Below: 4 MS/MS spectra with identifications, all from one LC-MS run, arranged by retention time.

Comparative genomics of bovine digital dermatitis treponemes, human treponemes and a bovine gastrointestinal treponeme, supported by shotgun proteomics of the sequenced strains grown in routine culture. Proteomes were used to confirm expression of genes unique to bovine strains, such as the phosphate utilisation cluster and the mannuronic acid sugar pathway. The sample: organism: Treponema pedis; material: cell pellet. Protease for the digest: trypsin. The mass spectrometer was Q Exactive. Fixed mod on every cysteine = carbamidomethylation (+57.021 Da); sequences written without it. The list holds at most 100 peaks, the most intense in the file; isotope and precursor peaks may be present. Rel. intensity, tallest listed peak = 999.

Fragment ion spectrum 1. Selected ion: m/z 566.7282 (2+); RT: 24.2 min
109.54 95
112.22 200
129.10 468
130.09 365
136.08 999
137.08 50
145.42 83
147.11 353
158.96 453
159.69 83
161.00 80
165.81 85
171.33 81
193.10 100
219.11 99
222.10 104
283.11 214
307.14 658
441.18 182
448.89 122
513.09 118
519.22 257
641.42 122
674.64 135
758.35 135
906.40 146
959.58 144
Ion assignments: 129.10 [y1-18] | 130.09 [y1-17] | 136.08 [imm. Y] | 137.08 [imm. Y M+1] | 147.11 [y1] | 283.11 [a2] | 307.14 [y2] | 519.22 [y4] | 758.35 [y7-64]
Sequence: M(+15.99)YGVM(+15.99)PDCK (0.90)
Error: +1.7 ppm
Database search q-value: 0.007

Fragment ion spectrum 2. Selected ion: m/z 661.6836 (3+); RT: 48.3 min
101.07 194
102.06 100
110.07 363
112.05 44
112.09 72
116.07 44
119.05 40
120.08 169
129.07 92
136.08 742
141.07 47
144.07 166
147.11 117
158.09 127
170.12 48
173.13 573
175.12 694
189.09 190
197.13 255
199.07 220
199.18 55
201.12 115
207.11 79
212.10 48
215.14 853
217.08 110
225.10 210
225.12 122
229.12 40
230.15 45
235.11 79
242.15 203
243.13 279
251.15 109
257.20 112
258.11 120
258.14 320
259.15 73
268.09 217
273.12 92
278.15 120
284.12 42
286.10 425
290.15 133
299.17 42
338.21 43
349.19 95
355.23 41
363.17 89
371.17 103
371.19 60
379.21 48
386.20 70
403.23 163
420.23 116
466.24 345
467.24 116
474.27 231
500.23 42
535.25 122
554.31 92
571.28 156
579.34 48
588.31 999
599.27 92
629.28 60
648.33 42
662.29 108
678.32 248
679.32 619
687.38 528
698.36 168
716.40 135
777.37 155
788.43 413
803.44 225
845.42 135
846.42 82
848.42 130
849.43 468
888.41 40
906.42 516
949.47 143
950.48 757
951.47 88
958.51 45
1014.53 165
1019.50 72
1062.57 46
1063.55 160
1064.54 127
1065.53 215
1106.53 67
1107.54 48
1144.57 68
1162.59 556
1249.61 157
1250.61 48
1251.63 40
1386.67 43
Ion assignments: 101.07 [imm. Q] | 102.06 [a1] | 110.07 [imm. H] | 112.09 [imm. R-17] | 136.08 [imm. Y] | 158.09 [y1-17] | 173.13 [TV-28 internal] | 175.12 [y1] | 201.12 [TV internal] | 212.10 [PGG internal] | 215.14 [a2] | 225.10 [HS internal] | 225.12 [b2-18] | 229.12 [ID internal] | 242.15 [LQ internal] | 243.13 [b2] | 251.15 [IH internal] | 273.12 [y2-17] | 290.15 [y2] | 299.17 [NAI internal] | 355.23 [LLQ internal] | 379.21 [QIH internal] | 386.20 [y3-17] | 403.23 [y3] | 466.24 [QIHS internal] | 467.24 [QIHS internal M+1] | 474.27 [y4] | 571.28 [y5-17] | 588.31 [y5] | 687.38 [y6] | 716.40 [b6-18] | 788.43 [y7] | 803.44 [b7-18] | 1014.53 [b10-18] | 1065.53 [y10] | 1144.57 [y11-18] | 1162.59 [y11] | 1249.61 [y12] | 1250.61 [y12 M+1] | 1386.67 [y13]
Sequence: ELLQIHSPGGYTVNAIDR (0.99)
Error: +3.4 ppm
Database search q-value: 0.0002

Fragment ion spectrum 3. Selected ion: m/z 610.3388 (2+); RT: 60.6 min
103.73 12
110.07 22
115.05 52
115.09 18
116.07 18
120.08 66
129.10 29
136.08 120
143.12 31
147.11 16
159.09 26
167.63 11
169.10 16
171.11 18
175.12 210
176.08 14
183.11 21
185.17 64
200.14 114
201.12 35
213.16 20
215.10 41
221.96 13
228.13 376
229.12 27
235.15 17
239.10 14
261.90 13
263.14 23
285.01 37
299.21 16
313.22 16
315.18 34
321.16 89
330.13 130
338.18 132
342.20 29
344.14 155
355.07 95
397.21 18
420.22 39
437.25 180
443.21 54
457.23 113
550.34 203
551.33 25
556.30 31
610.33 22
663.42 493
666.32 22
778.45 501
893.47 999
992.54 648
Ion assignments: 115.05 [b2] | 136.08 [imm. Y] | 143.12 [GI-28 internal] | 171.11 [GI internal] | 175.12 [y1] | 185.17 [IV-28 internal] | 200.14 [a3] | 201.12 [DL-28 internal] | 213.16 [IV internal] | 215.10 [VD internal] | 228.13 [b3] | 229.12 [DL internal] | 235.15 [VY-28 internal] | 263.14 [VY internal] | 321.16 [y2-17] | 330.13 [VDD internal] | 338.18 [y2] | 342.20 [DLL internal] | 344.14 [DDL internal] | 420.22 [y3-17] | 437.25 [y3] | 443.21 [IVDD internal] | 457.23 [DDLL internal] | 550.34 [y4] | 663.42 [y5] | 778.45 [y6] | 893.47 [y7] | 992.54 [y8]
Sequence: GGIVDDLLVYR (0.99)
Error: +1.8 ppm
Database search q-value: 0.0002

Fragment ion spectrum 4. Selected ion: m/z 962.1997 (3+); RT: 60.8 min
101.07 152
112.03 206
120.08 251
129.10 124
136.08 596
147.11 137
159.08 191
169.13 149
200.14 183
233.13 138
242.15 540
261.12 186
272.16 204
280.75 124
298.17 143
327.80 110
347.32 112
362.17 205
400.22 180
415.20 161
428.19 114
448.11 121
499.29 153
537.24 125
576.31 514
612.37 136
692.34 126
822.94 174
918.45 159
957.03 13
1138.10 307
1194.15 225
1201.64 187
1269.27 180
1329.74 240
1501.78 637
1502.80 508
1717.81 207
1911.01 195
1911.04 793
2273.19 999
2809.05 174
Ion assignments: 101.07 [imm. Q] | 136.08 [imm. Y] | 159.08 [b2] | 233.13 [PY-28 internal] | 242.15 [IQ internal] | 261.12 [PY internal] | 272.16 [b3] | 298.17 [TPV internal] | 362.17 [PYT internal] | 400.22 [b4] | 499.29 [b5] | 576.31 [y6] | 612.37 [b6] | 918.45 [y9] | 1201.64 [y12] | 1329.74 [y13] | 1501.78 [y15] | 2273.19 [y22]
Sequence: SAIQVLPYTPVTIGDKGLLVQDSSGAVR (0.90)
Error: +2.3 ppm
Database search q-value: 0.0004